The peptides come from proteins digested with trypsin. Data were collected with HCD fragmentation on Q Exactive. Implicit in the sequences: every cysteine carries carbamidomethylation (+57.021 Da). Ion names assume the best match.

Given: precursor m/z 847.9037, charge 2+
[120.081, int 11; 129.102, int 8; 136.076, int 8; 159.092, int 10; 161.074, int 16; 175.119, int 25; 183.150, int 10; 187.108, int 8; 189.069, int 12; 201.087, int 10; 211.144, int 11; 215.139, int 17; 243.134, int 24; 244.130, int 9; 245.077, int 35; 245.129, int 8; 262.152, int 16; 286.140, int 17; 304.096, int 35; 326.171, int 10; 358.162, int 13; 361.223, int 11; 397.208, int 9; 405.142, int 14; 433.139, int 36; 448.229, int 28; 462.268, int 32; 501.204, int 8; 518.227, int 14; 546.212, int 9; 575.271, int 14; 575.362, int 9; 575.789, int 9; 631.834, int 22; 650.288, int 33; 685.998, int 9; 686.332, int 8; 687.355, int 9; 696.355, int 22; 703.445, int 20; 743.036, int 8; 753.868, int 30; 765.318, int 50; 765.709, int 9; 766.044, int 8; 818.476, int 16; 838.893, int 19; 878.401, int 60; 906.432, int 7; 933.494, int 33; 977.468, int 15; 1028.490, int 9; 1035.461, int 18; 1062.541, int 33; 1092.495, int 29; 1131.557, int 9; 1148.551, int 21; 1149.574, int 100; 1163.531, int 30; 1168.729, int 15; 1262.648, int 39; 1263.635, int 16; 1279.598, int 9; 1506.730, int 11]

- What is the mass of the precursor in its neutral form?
  Neutral mass: 1693.793 Da; formula: (m/z − 1.00728) × 2.

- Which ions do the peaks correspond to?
  y1+ +R at 175.12; y2+ +S at 262.15; y3+ +V at 361.22; y4+ +T at 462.27; y6+ +KL at 703.45; y7+ +D at 818.48; y8+ +D at 933.49; y9+ +E at 1062.54; y10+ +S at 1149.57; y11+ +L at 1262.65; y11++ at 631.83; y12++ +E at 696.36; y13+ +D at 1506.73; y13++ at 753.87; b2+ +GM at 189.07; b3+ +D at 304.10; b4+ +E at 433.14; y10-H2O+ at 1131.56; y12-H2O++ at 687.36; a2+ at 161.07; a4+ at 405.14; p-H2O++ at 838.89; internal-VS at 187.11; internal-LT at 215.14; internal-EL at 243.13; internal-DK at 244.13; internal-DE at 245.08; internal-DEL at 358.16

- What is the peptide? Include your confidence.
  GMDELSEDDKLTVSR, probability 99%

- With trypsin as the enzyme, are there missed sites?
  1, on the C-terminal side of K10.

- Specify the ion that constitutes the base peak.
  For m/z 1149.574, the assignment is y10+: the last 10 residues (SEDDKLTVSR), charge 1+.

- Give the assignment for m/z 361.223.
  The peak at m/z 361.223 comes from y3+, that is, the last 3 residues (VSR), charge 1+.

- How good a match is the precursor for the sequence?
  Calculated m/z: 847.8987; error: +5.9 ppm.